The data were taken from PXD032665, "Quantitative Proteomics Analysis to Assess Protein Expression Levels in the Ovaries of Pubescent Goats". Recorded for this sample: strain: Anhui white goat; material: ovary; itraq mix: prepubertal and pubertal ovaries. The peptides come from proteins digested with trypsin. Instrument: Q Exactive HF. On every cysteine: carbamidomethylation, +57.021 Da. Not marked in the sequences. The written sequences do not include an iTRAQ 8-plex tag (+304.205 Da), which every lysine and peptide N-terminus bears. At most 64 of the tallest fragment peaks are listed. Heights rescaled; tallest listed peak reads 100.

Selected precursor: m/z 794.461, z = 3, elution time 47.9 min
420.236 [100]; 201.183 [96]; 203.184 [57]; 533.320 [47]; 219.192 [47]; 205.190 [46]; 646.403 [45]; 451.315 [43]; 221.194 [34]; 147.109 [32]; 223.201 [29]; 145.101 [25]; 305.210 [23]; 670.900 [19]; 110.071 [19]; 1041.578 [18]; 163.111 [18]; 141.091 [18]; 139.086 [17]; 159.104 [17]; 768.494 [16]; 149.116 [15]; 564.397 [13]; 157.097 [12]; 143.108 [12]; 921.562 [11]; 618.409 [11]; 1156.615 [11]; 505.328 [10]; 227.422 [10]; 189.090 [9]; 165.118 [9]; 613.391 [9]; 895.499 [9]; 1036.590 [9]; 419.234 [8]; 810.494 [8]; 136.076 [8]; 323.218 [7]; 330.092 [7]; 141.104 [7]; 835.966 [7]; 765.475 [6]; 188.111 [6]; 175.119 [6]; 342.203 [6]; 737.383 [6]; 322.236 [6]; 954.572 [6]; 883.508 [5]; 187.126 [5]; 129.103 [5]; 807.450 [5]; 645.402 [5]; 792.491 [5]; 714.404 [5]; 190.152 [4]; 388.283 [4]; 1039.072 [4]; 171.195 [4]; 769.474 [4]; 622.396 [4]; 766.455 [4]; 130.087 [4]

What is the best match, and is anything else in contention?
DLLFKDSADGFLK
Conf.: confident, 99%
Competing matches: n/a

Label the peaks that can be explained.
305.210 -> tag ion; 420.236 -> b1; 451.315 -> y1; 505.328 -> a2; 533.320 -> b2; 564.397 -> y2; 613.391 -> b5^2+; 618.409 -> a3; 646.403 -> b3; 670.900 -> b6^2+; 768.494 -> y4; 807.450 -> b9^2+; 835.966 -> b10^2+; 883.508 -> y5; 1041.578 -> y7; 1156.615 -> y8

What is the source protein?
Serotransferrin (TF, Q29443, Bos taurus), residues 315 to 327; the same sequence is also encoded elsewhere (other genes: 3).

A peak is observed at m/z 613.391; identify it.
mz=613.391; ion=b5^2+; description=the first 5 residues (DLLFK), charge 2+